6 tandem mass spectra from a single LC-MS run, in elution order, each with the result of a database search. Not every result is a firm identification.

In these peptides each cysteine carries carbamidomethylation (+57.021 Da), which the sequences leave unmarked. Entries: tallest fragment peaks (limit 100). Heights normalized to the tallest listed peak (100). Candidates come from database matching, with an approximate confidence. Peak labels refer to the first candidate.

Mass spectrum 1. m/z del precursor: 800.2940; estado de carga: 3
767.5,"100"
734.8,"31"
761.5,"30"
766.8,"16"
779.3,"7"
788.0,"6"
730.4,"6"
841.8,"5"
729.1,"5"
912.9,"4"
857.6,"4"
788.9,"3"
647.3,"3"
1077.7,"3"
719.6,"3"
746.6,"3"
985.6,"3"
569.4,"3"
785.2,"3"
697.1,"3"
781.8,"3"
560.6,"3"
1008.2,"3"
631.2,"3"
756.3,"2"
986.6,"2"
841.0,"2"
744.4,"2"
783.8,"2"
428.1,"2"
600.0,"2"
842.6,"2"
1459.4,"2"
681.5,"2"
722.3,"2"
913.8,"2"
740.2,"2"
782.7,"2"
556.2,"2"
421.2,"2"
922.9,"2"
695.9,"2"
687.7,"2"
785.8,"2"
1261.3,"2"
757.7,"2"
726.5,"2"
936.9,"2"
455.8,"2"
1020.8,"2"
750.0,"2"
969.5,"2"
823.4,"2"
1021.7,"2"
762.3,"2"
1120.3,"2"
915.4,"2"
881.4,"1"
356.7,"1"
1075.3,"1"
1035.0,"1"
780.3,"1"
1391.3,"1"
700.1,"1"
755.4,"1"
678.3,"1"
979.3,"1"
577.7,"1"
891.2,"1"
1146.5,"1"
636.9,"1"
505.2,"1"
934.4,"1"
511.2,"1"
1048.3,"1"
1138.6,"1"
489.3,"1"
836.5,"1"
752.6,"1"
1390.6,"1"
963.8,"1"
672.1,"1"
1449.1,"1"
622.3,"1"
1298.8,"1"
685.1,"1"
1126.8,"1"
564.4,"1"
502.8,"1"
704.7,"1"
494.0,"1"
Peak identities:
* 428.1 = y4
* 569.4 = y11++
* 631.2 = b11++
* 730.4 = b13-H3PO4++
* 734.8 = y15-H3PO4++
* 744.4 = y8
* 767.5 = precursor-H3PO4+++
* 783.8 = y15++
* 857.6 = y16++
* 912.9 = y17-H2O++
* 1077.7 = b21-H3PO4++
* 1459.4 = b13-H3PO4
Candidate sequences:
  S(+79.97)GSEDEM(+15.99)KDADES(+79.97)PGSGDAPLK selected as M+1 (confidence 0.50)
  SGS(+79.97)EDEM(+15.99)KDADES(+79.97)PGSGDAPLK selected as M+1 (confidence 0.45)
Protein match: Calmegin (Clgn, P52194)
Protein's organism: Mus musculus
Neutral mass: 2397.860 Da (M+1 peak)

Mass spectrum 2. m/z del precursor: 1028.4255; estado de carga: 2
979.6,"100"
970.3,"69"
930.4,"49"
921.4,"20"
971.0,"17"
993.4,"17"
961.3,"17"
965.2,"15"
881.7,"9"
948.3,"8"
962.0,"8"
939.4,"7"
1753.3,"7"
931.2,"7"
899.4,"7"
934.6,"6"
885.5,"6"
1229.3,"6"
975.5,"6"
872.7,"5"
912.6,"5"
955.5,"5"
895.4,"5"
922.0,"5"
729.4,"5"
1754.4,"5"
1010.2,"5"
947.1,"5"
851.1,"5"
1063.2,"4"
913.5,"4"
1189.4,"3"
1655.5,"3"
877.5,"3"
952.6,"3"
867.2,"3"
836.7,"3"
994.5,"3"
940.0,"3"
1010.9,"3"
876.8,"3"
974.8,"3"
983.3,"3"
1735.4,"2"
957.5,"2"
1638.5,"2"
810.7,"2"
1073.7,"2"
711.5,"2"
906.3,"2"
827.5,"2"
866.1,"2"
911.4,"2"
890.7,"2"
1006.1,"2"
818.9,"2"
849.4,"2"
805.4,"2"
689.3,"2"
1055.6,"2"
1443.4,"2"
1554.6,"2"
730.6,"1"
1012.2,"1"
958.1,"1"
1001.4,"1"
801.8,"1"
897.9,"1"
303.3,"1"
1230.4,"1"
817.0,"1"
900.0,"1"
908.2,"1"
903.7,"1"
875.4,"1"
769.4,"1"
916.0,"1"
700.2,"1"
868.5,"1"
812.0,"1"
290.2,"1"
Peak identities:
* 711.5 = y6-H2O
* 729.4 = y6
* 851.1 = y14++
* 867.2 = b7
* 885.5 = y15-H3PO4++
* 895.4 = y8-H3PO4
* 934.6 = y15++
* 947.1 = b8-NH3
* 965.2 = b9-H3PO4
* 975.5 = y8-H2O
* 979.6 = precursor-H3PO4++
* 993.4 = y8
* 1063.2 = b9
* 1189.4 = y10
* 1229.3 = b11-H3PO4
* 1230.4 = b11-H3PO4 13C
* 1638.5 = b14
* 1655.5 = b15-H3PO4
Candidate sequences:
  TSS(+79.97)KESS(+79.97)PVPS(+79.97)PTLDRK (confidence 0.85)
Mods: phosphorylation on S3, phosphorylation on S7 and phosphorylation on S11
Precursor mass error: +0.0 ppm
Protein match: Spectrin beta chain, non-erythrocytic 1 (Sptbn1, Q62261)
Protein's organism: Mus musculus
Neutral mass: 2054.836 Da
Stretches of unproven order: T1-S2, K4-S7, P8-V9, P10-S11, P12-L14, D15-K17

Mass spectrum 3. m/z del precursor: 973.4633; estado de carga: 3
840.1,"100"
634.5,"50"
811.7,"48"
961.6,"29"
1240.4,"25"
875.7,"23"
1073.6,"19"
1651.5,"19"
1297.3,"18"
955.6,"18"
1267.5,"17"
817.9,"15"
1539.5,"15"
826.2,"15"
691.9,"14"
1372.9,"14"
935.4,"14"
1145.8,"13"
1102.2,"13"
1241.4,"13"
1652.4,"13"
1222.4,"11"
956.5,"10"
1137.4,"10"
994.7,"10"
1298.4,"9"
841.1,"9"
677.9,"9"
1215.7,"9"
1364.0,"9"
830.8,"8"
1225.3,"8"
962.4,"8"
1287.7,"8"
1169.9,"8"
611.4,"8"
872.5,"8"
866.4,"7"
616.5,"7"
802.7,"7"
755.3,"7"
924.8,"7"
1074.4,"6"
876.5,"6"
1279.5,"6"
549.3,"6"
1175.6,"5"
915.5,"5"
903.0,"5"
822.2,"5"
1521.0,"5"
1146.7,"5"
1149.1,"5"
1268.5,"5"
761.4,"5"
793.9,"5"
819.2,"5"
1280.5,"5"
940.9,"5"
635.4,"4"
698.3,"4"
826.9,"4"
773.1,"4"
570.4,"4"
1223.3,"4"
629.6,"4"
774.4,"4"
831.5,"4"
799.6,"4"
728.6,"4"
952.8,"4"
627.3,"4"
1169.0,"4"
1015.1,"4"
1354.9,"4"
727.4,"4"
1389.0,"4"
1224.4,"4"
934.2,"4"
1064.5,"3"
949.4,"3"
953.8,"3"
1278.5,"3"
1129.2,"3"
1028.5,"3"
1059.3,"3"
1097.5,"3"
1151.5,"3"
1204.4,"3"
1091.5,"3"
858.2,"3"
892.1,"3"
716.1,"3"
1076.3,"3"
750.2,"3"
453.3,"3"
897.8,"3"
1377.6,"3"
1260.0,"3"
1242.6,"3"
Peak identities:
* 627.3 = y6
* 634.5 = y13++
* 677.9 = y14++
* 716.1 = b9
* 773.1 = b10
* 811.7 = y17++
* 826.2 = b20++
* 830.8 = y18-H2O++
* 840.1 = y18++
* 875.7 = y19++
* 1073.6 = y23++
* 1097.5 = y11
* 1102.2 = y24++
* 1137.4 = y12-NH3 or b27-H2O++
* 1145.8 = y25++
* 1222.4 = b15-H2O
* 1223.3 = b15-H2O 13C
* 1240.4 = b15
* 1241.4 = b15 13C
* 1260.0 = y28++
* 1267.5 = y13
* 1268.5 = y13 13C
* 1297.3 = b16
* 1298.4 = b16 13C
* 1372.9 = b32++
* 1651.5 = b20
* 1652.4 = b20 13C
Candidate sequences:
  GPTGSAGTSGP(+15.99)P(+15.99)GLAGPP(+15.99)GSP(+15.99)GPQGSTGPQGIR (confidence 0.75)
Neutral mass: 2917.368 Da

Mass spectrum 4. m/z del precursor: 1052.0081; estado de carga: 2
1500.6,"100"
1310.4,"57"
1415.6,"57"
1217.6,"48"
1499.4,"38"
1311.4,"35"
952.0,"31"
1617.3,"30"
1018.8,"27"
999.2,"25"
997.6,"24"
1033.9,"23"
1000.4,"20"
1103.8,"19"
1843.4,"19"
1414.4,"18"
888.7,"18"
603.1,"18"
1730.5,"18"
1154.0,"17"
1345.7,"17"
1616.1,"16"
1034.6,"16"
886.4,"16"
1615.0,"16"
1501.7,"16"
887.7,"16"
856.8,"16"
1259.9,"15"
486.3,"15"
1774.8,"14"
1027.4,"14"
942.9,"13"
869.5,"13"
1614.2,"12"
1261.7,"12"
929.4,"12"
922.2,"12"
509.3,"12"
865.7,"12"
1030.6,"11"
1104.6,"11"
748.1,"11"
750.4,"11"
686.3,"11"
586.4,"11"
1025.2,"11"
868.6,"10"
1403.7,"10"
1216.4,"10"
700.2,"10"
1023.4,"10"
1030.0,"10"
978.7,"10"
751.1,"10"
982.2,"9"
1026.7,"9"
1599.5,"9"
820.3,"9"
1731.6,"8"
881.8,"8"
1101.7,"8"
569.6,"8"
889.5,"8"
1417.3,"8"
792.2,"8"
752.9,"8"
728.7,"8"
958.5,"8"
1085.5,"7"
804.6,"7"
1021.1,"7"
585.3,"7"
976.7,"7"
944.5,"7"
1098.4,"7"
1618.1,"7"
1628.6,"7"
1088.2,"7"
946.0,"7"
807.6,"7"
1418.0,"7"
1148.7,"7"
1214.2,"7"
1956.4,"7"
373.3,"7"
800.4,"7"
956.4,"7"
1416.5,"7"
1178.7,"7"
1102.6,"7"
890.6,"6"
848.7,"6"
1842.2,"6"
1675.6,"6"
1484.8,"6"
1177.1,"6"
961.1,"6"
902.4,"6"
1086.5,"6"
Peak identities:
* 373.3 = y3
* 486.3 = y4
* 585.3 = y5
* 603.1 = b5
* 686.3 = y6
* 700.2 = b6
* 887.7 = y15++
* 944.5 = y8
* 952.0 = y16++
* 982.2 = b9-NH3
* 999.2 = b9
* 1217.6 = y10
* 1403.7 = y12
* 1417.3 = b12
* 1500.6 = y13
* 1501.7 = y13 13C
* 1599.5 = b14-H2O
* 1617.3 = b14
* 1618.1 = b14 13C
* 1730.5 = b15
* 1731.6 = b15 13C
* 1774.8 = y15
* 1843.4 = b16
Candidate sequences:
  AEQCNPGELCQ(+0.98)ETVLLIK (confidence 0.95)
Mods: deamidation on Q11
Precursor mass error: -0.4 ppm
Protein match: Testis-expressed protein 101 (Tex101, Q9JMI7)
Protein's organism: Mus musculus
Neutral mass: 2102.002 Da
Stretches of unproven order: A1-E2, C4-N5, G7-E8, Q11-E12, I17-K18

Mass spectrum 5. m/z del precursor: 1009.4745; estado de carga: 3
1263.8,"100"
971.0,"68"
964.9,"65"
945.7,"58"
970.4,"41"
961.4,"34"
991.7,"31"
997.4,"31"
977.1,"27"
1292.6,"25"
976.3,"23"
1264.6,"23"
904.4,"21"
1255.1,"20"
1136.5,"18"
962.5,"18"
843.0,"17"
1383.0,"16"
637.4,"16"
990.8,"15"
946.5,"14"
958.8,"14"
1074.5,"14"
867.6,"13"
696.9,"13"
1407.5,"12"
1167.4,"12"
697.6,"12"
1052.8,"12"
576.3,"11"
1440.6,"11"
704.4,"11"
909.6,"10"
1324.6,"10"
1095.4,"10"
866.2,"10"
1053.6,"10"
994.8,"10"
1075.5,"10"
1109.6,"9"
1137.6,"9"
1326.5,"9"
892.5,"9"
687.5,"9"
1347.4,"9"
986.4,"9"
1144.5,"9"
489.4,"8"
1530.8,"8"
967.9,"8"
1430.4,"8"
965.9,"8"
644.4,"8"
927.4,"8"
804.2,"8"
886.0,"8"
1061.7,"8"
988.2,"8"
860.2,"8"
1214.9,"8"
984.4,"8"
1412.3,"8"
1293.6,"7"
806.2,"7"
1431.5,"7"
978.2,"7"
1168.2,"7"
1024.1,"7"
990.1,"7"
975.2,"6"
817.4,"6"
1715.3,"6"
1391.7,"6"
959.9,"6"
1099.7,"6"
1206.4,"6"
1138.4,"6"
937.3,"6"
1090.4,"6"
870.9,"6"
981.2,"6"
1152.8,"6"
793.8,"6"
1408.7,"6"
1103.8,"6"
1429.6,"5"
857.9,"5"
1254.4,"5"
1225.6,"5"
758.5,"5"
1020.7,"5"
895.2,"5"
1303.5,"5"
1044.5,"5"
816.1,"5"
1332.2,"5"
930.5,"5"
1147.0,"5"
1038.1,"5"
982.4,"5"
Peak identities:
* 576.3 = y5
* 704.4 = y6
* 817.4 = y7
* 843.0 = y25+++
* 867.6 = b18++
* 904.4 = y8
* 927.4 = b20-H3PO4++ or y27+++
* 945.7 = y18++
* 961.4 = y9
* 962.5 = y9 13C
* 967.9 = b20-NH3++ or b20-H2O++
* 976.3 = b20++
* 1024.1 = b21-H2O++
* 1061.7 = b22++
* 1074.5 = y10
* 1075.5 = y10 13C
* 1109.6 = y21++
* 1136.5 = b12
* 1137.6 = b12 13C
* 1225.6 = b25++
* 1263.8 = y25++
* 1292.6 = y12
* 1293.6 = y12 13C
* 1326.5 = b27++
* 1347.4 = y26++
* 1383.0 = b28++
* 1440.6 = b29++
Candidate sequences:
  TGSSS(+79.97)PPGGLSKPGSQLDSMLGSLQSDLNK selected as M+1 (confidence 0.50)
  TGS(+79.97)SSPPGGLSKPGSQLDSMLGSLQSDLNK selected as M+1 (confidence 0.15)
  T(+79.97)GSSSPPGGLSKPGSQLDSMLGSLQSDLNK selected as M+1 (confidence 0.15)
  TGSS(+79.97)SPPGGLSKPGSQLDSMLGSLQSDLNK selected as M+1 (confidence 0.10)
Protein match: Paxillin (Pxn, Q8VI36)
Protein's organism: Mus musculus
Neutral mass: 3025.402 Da (M+1 peak)

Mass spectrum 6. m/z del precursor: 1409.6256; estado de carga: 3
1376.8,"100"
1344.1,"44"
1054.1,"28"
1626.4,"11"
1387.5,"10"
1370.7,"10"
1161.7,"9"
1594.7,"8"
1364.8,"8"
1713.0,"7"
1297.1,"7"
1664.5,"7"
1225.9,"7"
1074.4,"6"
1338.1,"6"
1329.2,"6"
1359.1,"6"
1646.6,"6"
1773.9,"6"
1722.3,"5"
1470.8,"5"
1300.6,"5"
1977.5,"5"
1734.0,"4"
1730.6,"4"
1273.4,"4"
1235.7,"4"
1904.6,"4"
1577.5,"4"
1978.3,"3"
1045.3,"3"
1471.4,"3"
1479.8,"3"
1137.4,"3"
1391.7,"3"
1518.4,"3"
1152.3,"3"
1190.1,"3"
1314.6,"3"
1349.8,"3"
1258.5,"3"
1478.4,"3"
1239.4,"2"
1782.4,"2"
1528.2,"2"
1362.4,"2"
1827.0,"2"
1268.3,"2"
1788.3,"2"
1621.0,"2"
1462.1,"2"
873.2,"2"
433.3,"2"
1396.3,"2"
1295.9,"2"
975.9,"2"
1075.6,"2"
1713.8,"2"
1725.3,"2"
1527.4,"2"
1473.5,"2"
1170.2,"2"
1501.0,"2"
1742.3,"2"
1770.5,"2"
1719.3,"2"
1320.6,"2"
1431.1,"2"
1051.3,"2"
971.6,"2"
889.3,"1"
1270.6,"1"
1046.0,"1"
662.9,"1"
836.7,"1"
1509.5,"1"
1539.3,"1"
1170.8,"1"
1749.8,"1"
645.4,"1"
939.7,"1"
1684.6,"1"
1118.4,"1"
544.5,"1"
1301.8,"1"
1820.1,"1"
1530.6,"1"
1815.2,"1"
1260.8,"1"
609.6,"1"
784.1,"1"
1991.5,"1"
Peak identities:
* 1054.1 = y19++
* 1074.4 = y10
* 1075.6 = y10 13C
* 1161.7 = y21++
* 1190.1 = b23-H3PO4++
* 1268.3 = b13
* 1376.8 = precursor-H3PO4+++
* 1387.5 = y25-H2O++
* 1396.3 = y25++
* 1479.8 = y26++
* 1577.5 = b30-H3PO4++
* 1626.4 = b30++
* 1664.5 = y31-H3PO4++
* 1782.4 = b33++
* 1904.6 = b18
* 1977.5 = b38-H3PO4++
Candidate sequences:
  AASEQQADAS(+79.97)GGDS(+79.97)PKDESKPPYSYAQLIVQAISSAQDR selected as M+1 (confidence 0.60)
  AAS(+79.97)EQQADASGGDS(+79.97)PKDESKPPYSYAQLIVQAISSAQDR selected as M+1 (confidence 0.25)
Protein match: Forkhead box protein K1 (Foxk1, P42128)
Protein's organism: Mus musculus
Neutral mass: 4225.855 Da (M+1 peak)

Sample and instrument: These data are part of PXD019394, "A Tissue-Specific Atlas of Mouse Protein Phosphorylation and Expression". The sample was prepared from Mus musculus. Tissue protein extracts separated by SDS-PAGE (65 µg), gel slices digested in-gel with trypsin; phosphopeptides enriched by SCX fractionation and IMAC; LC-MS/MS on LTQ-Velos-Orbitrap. Experimental condition: run type: fraction series; material: testis; extract: phosphopeptides, SCX-IMAC enrichment; fraction: 6. enzyme=trypsin. The method of fragmentation was CID. Fragment tolerance: 0.5 m/z.